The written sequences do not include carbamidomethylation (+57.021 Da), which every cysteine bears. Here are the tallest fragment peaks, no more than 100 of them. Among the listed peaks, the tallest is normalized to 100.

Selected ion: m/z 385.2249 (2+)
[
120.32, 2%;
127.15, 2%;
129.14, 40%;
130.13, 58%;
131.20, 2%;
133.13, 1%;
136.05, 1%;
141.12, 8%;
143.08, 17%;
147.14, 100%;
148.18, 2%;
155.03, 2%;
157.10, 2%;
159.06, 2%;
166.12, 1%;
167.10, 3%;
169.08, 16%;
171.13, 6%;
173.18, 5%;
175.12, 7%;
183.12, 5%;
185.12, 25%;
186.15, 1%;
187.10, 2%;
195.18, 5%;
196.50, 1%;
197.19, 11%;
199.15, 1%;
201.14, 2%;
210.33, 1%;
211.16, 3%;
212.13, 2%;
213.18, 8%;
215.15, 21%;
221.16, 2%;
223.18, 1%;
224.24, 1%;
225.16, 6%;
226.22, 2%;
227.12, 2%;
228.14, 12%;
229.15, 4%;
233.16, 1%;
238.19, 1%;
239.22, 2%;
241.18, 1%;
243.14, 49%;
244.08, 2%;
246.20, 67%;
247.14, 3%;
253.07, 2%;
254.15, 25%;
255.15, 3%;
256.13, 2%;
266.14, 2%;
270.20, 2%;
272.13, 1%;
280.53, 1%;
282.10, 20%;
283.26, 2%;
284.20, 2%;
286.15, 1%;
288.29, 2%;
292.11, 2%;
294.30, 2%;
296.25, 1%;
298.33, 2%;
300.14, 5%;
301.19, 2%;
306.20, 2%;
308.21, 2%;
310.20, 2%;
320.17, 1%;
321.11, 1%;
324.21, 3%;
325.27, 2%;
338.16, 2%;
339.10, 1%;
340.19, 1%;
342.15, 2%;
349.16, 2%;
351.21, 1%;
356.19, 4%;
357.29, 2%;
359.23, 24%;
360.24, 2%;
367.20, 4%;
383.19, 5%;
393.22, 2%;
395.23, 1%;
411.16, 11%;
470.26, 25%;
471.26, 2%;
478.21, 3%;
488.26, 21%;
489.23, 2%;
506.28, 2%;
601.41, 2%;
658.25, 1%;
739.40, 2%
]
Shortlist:
1. PSPELVK, 90%
2. PSPEIVK, 5%
Leucine and isoleucine cannot be told apart here.
Modified residues: none; Calculated monoisotopic mass: 768.4382 Da; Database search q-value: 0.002; Neutral mass: 768.435 Da; Specificity: one end was not made by the enzyme; Residues the ladder does not order: P1-S2
Peak labels, taking the likeliest candidate: 129.14 y1-H2O, 147.14 y1, 157.10 a2, 167.10 b2-H2O, 185.12 b2, 228.14 y2-H2O, 246.20 y2, 254.15 a3, 282.10 b3, 359.23 y3, 360.24 y3 isotope, 383.19 a4, 411.16 b4, 470.26 y4-H2O, 488.26 y4, 489.23 y4 isotope

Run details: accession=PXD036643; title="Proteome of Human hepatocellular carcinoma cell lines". The sample is from Homo sapiens. Proteomic profiling of nine commonly used hepatocellular carcinoma cell lines, with each cell line's digest fractionated by high-pH reversed-phase chromatography into six fractions and analysed by data-dependent LC-MS/MS. The aim is a proteome overview of the cell lines and a spectral library for DIA quantification. The runs here are the six fractions of one replicate of the HCCLM3 cell line. Sample conditions: run type: fraction series; strain: HCCLM3; material: cultured cells; health: hepatocellular carcinoma; medium: DMEM with 10% fetal bovine serum; extract: whole-cell lysate tryptic peptides, high-pH reversed-phase fractionated; fraction: 1. Proteolytic enzyme: trypsin. The mass spectrometer used was Q Exactive HF, with HCD as the fragmentation method. Fragment masses are of low resolution, good to about 0.5 m/z.